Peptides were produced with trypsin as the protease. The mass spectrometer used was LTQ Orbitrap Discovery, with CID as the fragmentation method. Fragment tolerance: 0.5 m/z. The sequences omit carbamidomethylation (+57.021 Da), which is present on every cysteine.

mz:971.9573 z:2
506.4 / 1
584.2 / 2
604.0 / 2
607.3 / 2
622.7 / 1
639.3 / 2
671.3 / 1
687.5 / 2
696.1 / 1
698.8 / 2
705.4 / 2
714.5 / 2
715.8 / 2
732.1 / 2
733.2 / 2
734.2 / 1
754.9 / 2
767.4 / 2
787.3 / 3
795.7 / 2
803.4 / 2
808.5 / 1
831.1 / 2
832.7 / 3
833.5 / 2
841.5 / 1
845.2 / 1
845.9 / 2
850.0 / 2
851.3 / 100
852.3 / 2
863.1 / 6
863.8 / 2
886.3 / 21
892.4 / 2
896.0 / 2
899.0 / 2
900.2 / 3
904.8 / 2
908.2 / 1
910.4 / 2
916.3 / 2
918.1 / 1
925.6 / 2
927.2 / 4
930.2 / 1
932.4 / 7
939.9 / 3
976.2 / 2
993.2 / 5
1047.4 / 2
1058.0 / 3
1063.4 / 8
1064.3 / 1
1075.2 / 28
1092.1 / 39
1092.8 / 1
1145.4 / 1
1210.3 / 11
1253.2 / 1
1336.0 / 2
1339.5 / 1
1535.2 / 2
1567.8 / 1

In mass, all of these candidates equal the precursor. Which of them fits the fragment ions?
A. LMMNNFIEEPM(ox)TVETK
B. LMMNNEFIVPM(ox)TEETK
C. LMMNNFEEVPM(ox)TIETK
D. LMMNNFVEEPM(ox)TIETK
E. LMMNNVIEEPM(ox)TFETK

B, i.e. LMMNNEFIVPM(ox)TEETK. Matches (b and y ions) = 5 for A, 12 for B, 5 for C, 4 for D and 4 for E.

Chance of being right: 0.99
Fragment annotation: 850.0 = y14^2, 851.3 = y7, 852.3 = y7 isotope, 863.1 = b7-NH3, 976.2 = b8-NH3, 993.2 = b8, 1063.4 = y9, 1064.3 = y9 isotope, 1075.2 = b9-NH3, 1092.1 = b9, 1210.3 = y10